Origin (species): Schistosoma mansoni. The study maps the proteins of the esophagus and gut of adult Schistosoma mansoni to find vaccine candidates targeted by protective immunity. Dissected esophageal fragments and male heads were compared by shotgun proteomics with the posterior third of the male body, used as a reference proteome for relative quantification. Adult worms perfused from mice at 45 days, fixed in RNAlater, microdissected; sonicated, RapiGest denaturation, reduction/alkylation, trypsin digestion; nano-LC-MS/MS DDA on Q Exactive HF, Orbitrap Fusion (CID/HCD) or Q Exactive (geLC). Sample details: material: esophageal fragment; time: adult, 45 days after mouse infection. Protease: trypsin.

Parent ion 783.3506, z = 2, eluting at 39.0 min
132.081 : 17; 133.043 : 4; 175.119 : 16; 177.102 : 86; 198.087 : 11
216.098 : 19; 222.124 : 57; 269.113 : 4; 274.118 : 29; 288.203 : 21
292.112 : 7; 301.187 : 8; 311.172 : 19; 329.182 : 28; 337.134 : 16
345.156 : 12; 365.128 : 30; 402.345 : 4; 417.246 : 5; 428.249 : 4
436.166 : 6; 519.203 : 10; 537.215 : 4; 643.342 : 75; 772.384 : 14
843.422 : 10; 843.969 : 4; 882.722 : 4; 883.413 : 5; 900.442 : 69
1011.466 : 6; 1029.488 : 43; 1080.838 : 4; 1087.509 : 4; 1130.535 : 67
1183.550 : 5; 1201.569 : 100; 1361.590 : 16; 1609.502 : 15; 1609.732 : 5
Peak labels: 175.119 y(1) +R; 288.203 y(2) +I; 417.246 y(3) +E; 643.342 y(5) +PE; 772.384 y(6) +E; 843.422 y(7) +A; 900.442 y(8) +G; 1029.488 y(9) +E; 1130.535 y(10) +T; 1201.569 y(11) +A; 1361.590 y(12) +C[Carbamidomethyl]; 365.128 b(2) +[Carbamidomethyl]-FC[Carbamidomethyl]; 436.166 b(3) +A; 537.215 b(4) +T; 883.413 y(8)-NH3; 1011.466 y(9)-H2O; 1183.550 y(11)-H2O; 519.203 b(4)-H2O; 177.102 a(1); 337.134 a(2); 133.043 immonium C(cam)
Suggested sequence: [Carbamidomethyl]-FC[Carbamidomethyl]ATEGAEPEEIR (0.85)
Error: +2.5 ppm
Explained intensity: 70%
Source protein: Protein quiver (G4VKC4)
Protein's organism: Schistosoma mansoni
Observed mass: 1564.687 Da